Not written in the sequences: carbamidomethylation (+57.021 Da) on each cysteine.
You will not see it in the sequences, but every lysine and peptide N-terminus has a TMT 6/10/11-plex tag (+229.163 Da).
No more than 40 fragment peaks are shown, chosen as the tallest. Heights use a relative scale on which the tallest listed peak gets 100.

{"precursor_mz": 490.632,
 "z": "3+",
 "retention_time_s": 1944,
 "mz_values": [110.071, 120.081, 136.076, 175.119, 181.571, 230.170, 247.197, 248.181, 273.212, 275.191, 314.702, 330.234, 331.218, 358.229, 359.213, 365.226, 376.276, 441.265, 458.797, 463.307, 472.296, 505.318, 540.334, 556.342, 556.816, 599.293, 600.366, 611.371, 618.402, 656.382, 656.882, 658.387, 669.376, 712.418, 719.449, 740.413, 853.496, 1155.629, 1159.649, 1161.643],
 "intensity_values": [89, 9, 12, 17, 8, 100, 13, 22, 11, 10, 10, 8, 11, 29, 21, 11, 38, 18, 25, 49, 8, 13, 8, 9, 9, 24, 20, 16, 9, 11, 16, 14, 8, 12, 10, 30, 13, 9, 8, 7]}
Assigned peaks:
immonium H: 110.071
cleaved tag: 230.170
b3++: 314.702
a1: 331.218
b1: 359.213
y1: 376.276
y2: 463.307
b2: 472.296
y7++: 556.342
y3: 600.366
b3-NH3: 611.371
b4-NH3: 740.413
b5-NH3: 853.496
Best hit: ELREIHSK
Certainty: 0.99
Intensity explained: 54%
Bond coverage: 6 of 7
Precursor neutral mass: 1468.874 Da

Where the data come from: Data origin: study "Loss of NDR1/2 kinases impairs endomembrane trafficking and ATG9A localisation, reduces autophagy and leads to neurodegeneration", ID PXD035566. The analysed material came from Mus musculus. Proteins were proteolysed with trypsin. The measurements used Orbitrap Eclipse as the mass spectrometer and HCD for fragmentation.